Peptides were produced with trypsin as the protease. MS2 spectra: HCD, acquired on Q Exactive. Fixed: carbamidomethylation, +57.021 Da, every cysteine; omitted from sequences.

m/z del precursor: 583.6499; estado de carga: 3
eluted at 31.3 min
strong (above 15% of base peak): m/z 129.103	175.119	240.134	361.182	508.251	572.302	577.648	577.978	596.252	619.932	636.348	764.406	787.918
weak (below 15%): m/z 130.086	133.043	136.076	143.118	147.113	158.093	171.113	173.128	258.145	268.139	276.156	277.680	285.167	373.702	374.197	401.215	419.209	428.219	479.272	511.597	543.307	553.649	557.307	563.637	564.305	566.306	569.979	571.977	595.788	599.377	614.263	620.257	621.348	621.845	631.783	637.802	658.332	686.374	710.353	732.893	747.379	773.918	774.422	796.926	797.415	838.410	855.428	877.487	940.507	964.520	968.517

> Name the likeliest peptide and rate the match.
QRLRCASIQKFGER, probability 99%

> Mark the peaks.
imm. C(cam): 133.043
y1-NH3: 158.093
y1: 175.119
b2-NH3: 268.139
b4++: 277.680
b2: 285.167
y3: 361.182
y6-H2O++: 373.702
y6-NH3++: 374.197
b7-NH3++: 428.219
y4: 508.251
b9++: 557.307
p-H2O+++: 577.648
p-NH3+++: 577.978
b10++: 621.348
b10++ iso1: 621.845
y5: 636.348
b11-NH3++: 686.374
y12++: 732.893
y6-NH3: 747.379
y6: 764.406
b13++: 787.918
b7-NH3: 855.428
y7: 877.487
y8: 964.520
b8-NH3: 968.517

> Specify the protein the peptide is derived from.
Albumin (ALB, P02769), residues 219 to 232.

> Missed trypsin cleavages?
The peptide has 3, after R2, R4 and K10.

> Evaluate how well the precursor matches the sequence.
Theory gives m/z 583.6494; the error is then +0.8 ppm.